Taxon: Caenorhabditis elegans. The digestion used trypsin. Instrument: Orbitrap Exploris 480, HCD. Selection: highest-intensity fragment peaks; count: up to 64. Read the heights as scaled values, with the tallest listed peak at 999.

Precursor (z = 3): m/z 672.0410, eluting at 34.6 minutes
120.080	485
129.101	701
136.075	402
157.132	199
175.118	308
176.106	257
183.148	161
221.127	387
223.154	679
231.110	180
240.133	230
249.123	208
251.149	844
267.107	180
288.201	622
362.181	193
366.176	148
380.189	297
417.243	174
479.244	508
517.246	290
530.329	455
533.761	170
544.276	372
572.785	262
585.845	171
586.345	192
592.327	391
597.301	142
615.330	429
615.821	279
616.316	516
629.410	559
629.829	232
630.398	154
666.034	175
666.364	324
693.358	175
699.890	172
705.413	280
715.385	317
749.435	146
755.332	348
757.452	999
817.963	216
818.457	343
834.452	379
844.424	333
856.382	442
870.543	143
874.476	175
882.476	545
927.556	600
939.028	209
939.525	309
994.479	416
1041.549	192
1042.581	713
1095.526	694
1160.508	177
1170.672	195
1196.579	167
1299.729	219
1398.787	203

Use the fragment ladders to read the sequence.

Precursor neutral mass is 2013.101 Da (m/z 672.0410, charge state 3+).

For the y series, read from the C-terminus and start from water plus a proton (19.018):
y1 175.118: +156.100 = R
y2 288.201: +113.083 = L/I
y3 417.243: +129.042 = E
y4 530.329: +113.086 = L/I
y6 757.452: +227.123 = tentatively A + R, or L/I + N, or Q + V, order unknown
y7 870.543: +113.091 = L/I
y8 927.556: +57.013 = G
y9 1042.581: +115.025 = D
y10 1170.672: +128.091 = K
y11 1299.729: +129.057 = E
y12 1398.787: +99.058 = V
Remaining mass between the last y ion and MH+: 615.32 = a gap, not read here

The b ladder begins at 1.007 (a proton) and is read from the N-terminus:
b2 251.149: +250.142 = tentatively H + L/I, order unknown
b3 380.189: +129.040 = E
b4 517.246: +137.057 = H
b5 616.316: +99.070 = V
b6 715.385: +99.069 = V
b7 844.424: +129.039 = E

These singly charged ions give only part of the sequence: <250.142>EHVVEKDGL<227.123>LELR. Leu and Ile weigh the same, so both are written L.

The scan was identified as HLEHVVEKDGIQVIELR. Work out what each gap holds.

250.142: HL, 250.143 by calculation
227.123: QV, 227.127 by calculation
Peptide mass: 2013.101 Da (calculated).

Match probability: 99%
Marked peaks:
| m/z | ion |
|---|---|
| 757.452 | y6 |
| 251.149 | b2 |
| 1042.581 | y9 |
| 223.154 | a2 |
| 288.201 | y2 |
| 927.556 | y8 |
| 882.476 | y15²⁺ |
| 616.316 | b5 |
| 530.329 | y4 |
| 544.276 | b9²⁺ |
| 818.457 | y14²⁺ 13C |
| 844.424 | b7 |
| 666.364 | prec-NH3³⁺ |
| 715.385 | b6 |
| 939.525 | y16²⁺ 13C |
| 175.118 | y1 |
| 380.189 | b3 |
| 517.246 | b4 |
| 572.785 | b10²⁺ |
| 1299.729 | y11 |
| 817.963 | y14²⁺ |
| 939.028 | y16²⁺ |
| 1398.787 | y12 |
| 1170.672 | y10 |
| 362.181 | b3-H2O |
| 586.345 | y10²⁺ 13C |
| 267.107 | internal EH |
| 666.034 | prec-H2O³⁺ |
| 693.358 | b12²⁺ |
| 417.243 | y3 |
| 699.890 | y12²⁺ |
| 585.845 | y10²⁺ |
| 366.176 | internal EHV |
| 749.435 | y13²⁺ |
| 870.543 | y7 |